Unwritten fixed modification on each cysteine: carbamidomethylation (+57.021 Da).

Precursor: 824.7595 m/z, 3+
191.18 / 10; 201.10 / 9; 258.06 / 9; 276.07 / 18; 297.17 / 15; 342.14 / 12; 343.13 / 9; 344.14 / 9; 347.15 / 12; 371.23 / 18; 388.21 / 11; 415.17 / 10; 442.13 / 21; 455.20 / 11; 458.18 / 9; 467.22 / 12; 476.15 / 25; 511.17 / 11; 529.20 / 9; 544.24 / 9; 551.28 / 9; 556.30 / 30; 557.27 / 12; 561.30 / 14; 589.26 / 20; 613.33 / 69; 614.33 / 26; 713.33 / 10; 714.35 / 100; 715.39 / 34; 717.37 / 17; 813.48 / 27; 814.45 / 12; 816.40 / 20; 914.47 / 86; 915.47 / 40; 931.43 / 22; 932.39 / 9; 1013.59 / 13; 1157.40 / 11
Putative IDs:
- AFGAEIQVDPETNSVTVTGPAQLK (almost certain, 99%)
Modified residues: none
Chemical formula: C108H174N28O38
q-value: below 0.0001
Species: Trichodesmium erythraeum
Measured neutral mass: 2471.257 Da
Stretches of unproven order: A1-G3, P10-E11, T12-S14, P20-A21, Q22-K24
Fragment ions:
a2 191.18
b2-H2O 201.10
b3-H2O 258.06
b3 276.07
b4 347.15
y3-NH3 371.23
y3 388.21
b5-H2O 458.18
b5 476.15
y5 556.30
y5 isotope 557.27
a6 561.30
b6 589.26
y6 613.33
y6 isotope 614.33
y7 714.35
y7 isotope 715.39
b7 717.37
y8 813.48
y8 isotope 814.45
b8 816.40
y9 914.47
y9 isotope 915.47
b9 931.43
b9 isotope 932.39
y10 1013.59
b11 1157.40

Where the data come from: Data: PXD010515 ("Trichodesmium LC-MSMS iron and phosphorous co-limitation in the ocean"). Source species: Trichodesmium erythraeum IMS101. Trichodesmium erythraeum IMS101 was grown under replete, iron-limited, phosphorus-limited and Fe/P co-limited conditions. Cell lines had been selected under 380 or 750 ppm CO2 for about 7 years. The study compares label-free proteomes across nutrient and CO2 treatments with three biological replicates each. Sample conditions: strain: IMS101. For digestion, trypsin was used. The data come from Orbitrap Fusion. MS2 resolution: low (0.5 m/z tolerance).